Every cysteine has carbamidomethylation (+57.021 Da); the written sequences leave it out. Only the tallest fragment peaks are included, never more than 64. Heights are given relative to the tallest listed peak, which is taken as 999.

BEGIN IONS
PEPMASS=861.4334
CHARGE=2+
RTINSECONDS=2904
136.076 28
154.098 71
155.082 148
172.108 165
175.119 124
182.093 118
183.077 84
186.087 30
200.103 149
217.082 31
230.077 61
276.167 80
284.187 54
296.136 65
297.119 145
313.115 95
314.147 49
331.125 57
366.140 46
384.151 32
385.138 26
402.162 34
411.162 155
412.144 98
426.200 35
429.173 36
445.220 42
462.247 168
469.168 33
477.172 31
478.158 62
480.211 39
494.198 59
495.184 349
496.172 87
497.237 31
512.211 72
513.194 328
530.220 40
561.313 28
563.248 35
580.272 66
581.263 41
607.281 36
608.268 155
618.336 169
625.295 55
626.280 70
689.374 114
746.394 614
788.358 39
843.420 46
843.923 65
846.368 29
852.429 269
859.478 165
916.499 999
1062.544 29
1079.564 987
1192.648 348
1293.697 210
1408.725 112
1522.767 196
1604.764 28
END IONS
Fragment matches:
y1 175.119
y2 276.167
y3 462.247
y4 561.313
y5 618.336
y6 689.374
y7 746.394
y8 859.478
y9 916.499
y10 1079.564
y11 1192.648
y12 1293.697
y13 1408.725
y14 1522.767
b2 200.103
b3 314.147
b4 429.173
b5 530.220
y3-NH3 445.220
y10-NH3 1062.544
b2-H2O 182.093
b2-NH3 183.077
b3-H2O 296.136
b3-NH3 297.119
b4-H2O 411.162
b4-NH3 412.144
b5-H2O 512.211
b5-NH3 513.194
b6-H2O 625.295
b6-NH3 626.280
b7-H2O 788.358
b8-NH3 846.368
a2 172.108
p-H2O^2 852.429
int(AN) 186.087
int(DT) 217.082
int(ND) 230.077
int(NDT-H2O) 313.115
int(NDT) 331.125
int(ANDT) 402.162
imm. Y 136.076
Candidate peptides:
1. QANDTLYGLGAGVWTR	0.99
Modifications: none
Mass error: -0.6 ppm
Share of listed intensity explained: 81%
Cleavages seen: 14 of 15
Protein: Aldehyde dehydrogenase family protein (MXAN_5040, Q1D2C8)
Position in protein: 422-437
Protein's organism: Myxococcus xanthus
Measured neutral mass: 1720.852 Da
Stretches of unproven order: Q1-A2

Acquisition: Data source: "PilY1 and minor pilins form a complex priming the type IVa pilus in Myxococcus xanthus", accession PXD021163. Material from Myxococcus xanthus DK 1622 was analysed. Sample conditions: strain: DK1622 derivative. The sample was digested using trypsin. Recorded on Q Exactive.